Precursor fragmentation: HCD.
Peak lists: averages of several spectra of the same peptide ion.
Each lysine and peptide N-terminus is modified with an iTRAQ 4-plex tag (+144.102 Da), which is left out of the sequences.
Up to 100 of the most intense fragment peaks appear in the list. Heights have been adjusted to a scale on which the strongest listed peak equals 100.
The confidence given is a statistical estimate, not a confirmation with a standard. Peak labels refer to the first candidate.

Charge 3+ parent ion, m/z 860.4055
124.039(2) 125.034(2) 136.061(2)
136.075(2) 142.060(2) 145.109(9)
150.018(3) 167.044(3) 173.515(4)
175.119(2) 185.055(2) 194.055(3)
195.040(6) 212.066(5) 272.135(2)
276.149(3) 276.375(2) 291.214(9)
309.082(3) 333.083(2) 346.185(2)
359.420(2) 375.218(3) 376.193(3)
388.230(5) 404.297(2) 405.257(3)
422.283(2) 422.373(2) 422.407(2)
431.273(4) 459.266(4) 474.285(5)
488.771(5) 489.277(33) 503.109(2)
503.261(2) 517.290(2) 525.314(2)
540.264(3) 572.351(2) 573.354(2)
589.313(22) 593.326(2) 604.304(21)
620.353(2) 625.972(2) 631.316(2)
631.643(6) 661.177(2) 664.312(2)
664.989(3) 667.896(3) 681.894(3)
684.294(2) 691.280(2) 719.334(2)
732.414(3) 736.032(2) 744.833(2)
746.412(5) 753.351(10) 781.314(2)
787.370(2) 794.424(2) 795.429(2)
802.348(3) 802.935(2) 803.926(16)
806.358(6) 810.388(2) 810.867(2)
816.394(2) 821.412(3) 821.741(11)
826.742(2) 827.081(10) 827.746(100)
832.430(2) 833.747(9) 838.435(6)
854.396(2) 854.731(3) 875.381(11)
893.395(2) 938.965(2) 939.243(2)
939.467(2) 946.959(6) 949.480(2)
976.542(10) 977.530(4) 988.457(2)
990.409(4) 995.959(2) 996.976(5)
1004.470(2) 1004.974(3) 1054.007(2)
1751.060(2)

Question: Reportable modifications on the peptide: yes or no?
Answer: Yes, the peptide has phosphorylation on S11.

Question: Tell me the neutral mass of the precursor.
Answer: From (m/z − 1.00728) × 3 we get 2578.195 Da.

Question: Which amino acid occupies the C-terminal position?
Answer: The residue is arginine (R).

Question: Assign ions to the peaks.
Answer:
  175.119 y1 +R
  376.193 y3 +NS
  489.277 y4 +I
  604.304 y5 +D
  719.334 y6 +D
  806.358 y7 +S
  802.348 y12^2+
  995.959 y14^2+ +KD
  276.149 b1 +M
  375.218 b2 +V
  474.285 b3 +V
  589.313 b4 +D
  976.542 b6 +KD
  488.771 b6^2+
  681.894 b8^2+ +NK
  746.412 b9^2+ +E
  803.926 b10^2+ +D
  988.457 b13^2+ +S(+79.97)SD
  875.381 y8-H3PO4
  990.409 y9-H3PO4
  753.351 y12-H3PO4^2+
  810.867 y13-H3PO4^2+
  946.959 y14-H3PO4^2+
  1004.470 y15-H3PO4^2+
  1054.007 y16-H3PO4^2+
  838.435 b11-H3PO4^2+
  939.467 b13-H3PO4^2+
  996.976 b14-H3PO4^2+
  827.746 precursor-H3PO4^3+
  854.396 precursor-H2O^3+
  854.731 precursor-NH3^3+
  388.230 DK internal
  503.261 DKD internal
  631.316 DNKE internal
  145.109 tag ion
  977.530 b6 isotope
  1004.974 y15-H3PO4^2+ isotope

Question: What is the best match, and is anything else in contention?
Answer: MVVDKDNKEDS(+79.97)SDDINSR, 0.98

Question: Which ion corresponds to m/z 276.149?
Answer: The ion at m/z 276.149 is b1, corresponding to the first residue (M), charge 1+.

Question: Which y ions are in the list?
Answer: y1, y3, y4, y5, y6, y7, y12 and y14.

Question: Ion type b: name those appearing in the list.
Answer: b1, b2, b3, b4, b6, b8, b9, b10 and b13.